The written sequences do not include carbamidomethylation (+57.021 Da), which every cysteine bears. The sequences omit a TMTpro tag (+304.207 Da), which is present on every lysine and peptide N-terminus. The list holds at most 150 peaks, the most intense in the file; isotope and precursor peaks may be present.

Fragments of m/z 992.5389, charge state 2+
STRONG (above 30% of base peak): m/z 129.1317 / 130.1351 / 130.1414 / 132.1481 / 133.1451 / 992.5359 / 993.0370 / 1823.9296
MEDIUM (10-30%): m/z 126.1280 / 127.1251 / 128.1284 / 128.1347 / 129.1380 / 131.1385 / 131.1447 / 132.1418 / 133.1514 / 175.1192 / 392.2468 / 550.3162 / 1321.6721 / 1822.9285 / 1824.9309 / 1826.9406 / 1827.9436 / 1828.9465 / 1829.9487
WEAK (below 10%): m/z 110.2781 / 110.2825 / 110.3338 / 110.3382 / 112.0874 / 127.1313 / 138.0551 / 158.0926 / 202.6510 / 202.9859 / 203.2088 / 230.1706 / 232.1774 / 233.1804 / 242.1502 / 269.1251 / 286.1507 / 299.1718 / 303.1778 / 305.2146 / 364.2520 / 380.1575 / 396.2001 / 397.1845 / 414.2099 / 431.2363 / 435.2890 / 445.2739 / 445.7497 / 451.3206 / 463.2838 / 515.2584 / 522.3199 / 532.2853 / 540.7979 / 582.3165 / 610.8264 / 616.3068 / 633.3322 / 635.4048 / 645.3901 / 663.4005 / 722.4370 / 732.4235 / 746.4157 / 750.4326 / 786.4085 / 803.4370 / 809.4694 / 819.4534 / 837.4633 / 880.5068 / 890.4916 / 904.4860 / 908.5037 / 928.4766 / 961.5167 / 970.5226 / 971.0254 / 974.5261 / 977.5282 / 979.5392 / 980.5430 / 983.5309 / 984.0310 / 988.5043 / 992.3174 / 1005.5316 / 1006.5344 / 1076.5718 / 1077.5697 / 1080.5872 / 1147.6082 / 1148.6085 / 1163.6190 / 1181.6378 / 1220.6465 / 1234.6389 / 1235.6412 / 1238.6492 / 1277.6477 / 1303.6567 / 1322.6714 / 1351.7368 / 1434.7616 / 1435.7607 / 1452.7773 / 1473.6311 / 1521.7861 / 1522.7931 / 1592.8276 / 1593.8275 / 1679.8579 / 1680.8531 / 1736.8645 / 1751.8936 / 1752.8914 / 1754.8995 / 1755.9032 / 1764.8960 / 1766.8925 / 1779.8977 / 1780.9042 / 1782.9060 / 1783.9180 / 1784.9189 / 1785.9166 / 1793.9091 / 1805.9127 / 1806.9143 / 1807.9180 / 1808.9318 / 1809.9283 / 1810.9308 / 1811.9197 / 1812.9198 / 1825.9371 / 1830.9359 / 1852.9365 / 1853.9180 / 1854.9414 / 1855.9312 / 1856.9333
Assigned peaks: y1 (175.1192), y2 (303.1778), y3 (431.2363), y4 (532.2853), y5 (633.3322), y6 (746.4157), y7 (803.4370), y8 (904.4860), y9 (1005.5316), y10 (1076.5718), y11 (1147.6082), y12 (1234.6389), y13 (1321.6721), y14 (1434.7616), y15 (1521.7861), y16 (1592.8276), b1 (392.2468), b2 (463.2838), b3 (550.3162), b4 (663.4005), b5 (750.4326), b6 (837.4633), b7 (908.5037), b8 (979.5392), b9 (1080.5872), b10 (1181.6378), b11 (1238.6492), b12 (1351.7368), b13 (1452.7773), y1-17 (158.0926), y2-17 (286.1507), y3-17 (414.2099), y4-17 (515.2584), y5-17 (616.3068), y7-17 (786.4085), y9-17 (988.5043), y13-18 (1303.6567), b2-18 (445.2739), b4-18 (645.3901), b5-18 (732.4235), b6-18 (819.4534), b7-18 (890.4916), b10-18 (1163.6190), b11-18 (1220.6465), a1 (364.2520), a2 (435.2890), a3 (522.3199), a4 (635.4048), a5 (722.4370), a6 (809.4694), a7 (880.5068), precursor-18^2+ (983.5309), precursor^2+ (992.5359), R-17 immonium (112.0874), intact tag (305.2146), reporter (126.1280), reporter (127.1251), reporter (127.1313), reporter (128.1284), reporter (128.1347), reporter (129.1317), reporter (129.1380), reporter (130.1351), reporter (130.1414), reporter (131.1385), reporter (131.1447), reporter (132.1418), reporter (132.1481), reporter (133.1451), reporter (133.1514), b8 13C (980.5430), precursor-18^2+ 13C (984.0310), precursor^2+ 13C (993.0370), y9 13C (1006.5344), y10 13C (1077.5697), y11 13C (1148.6085), y12 13C (1235.6412), y13 13C (1322.6714), y14 13C (1435.7607), y15 13C (1522.7931), y16 13C (1593.8275)
Putative peptide: SASLSSAATTGLTTQQR [high]
PTMs: only the fixed ones
Molecular formula: C75[13C]7H143N23[15N]2O31
Calculated mass: 1983.0557 Da
Error: +3.8 ppm
Bonds covered: 16 of 16
Source protein: Dual E2 ubiquitin-conjugating enzyme/E3 ubiquitin-protein ligase BIRC6 (BIRC6, Q9NR09)
Protein positions: 3740-3756
Neutral mass: 1983.063 Da
Order not shown by the fragments: none

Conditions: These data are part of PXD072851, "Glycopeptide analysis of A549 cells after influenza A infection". Proteins were cut into peptides with trypsin. The spectra were recorded with HCD fragmentation.